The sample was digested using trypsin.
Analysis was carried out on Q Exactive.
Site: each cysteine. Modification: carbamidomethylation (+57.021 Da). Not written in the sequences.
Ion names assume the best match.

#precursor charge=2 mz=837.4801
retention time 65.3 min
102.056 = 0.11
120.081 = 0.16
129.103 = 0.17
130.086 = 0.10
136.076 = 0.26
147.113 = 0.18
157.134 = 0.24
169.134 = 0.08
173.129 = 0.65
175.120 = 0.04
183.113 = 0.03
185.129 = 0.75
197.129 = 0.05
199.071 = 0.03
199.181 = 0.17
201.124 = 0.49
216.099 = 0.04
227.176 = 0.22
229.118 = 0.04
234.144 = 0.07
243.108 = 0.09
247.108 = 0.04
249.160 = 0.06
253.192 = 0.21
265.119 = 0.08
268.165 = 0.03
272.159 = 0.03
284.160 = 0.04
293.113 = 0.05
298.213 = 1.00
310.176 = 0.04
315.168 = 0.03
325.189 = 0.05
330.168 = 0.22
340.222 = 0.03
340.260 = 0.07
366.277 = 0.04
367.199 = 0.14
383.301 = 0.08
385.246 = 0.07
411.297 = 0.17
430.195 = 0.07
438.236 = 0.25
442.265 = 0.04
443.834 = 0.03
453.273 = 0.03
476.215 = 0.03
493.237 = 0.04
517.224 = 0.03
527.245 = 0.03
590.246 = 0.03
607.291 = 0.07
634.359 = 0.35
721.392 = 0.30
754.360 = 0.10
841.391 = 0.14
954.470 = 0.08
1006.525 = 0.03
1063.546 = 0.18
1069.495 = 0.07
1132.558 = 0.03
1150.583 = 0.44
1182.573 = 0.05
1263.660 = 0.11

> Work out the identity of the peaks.
147.113 [y1] | 310.176 [y2] | 367.199 [y3] | 438.236 [y4] | 634.359 [y6] | 721.392 [y7] | 1006.525 [y10] | 1063.546 [y11] | 1150.583 [y12] | 1263.660 [y13] | 185.129 [b2] | 298.213 [b3] | 411.297 [b4] | 129.103 [y1-H2O] | 130.086 [y1-NH3] | 1132.558 [y12-H2O] | 157.134 [a2] | 383.301 [a4] | 169.134 [int PV-CO] | 173.129 [int LS-CO] | 183.113 [int LS-H2O] | 197.129 [int PV] | 199.181 [int LL-CO] | 201.124 [int LS] | 227.176 [int LL] | 229.118 [int ID] | 268.165 [int PVA] | 284.160 [int SPV] | 315.168 [int LSGG] | 325.189 [int PVAG] | 340.260 [int LLL] | 136.076 [immonium Y]

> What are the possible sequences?
ALLLLSGGIDSPVAGYK, 99%

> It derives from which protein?
Probable tRNA sulfurtransferase (thiI, A0AA87TEW9, Treponema medium), residues 179 to 195.

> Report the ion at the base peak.
Peak m/z 298.213 -> b3: the first 3 residues (ALL), charge 1+.

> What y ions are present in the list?
y1, y2, y3, y4, y6, y7, y10, y11, y12 and y13.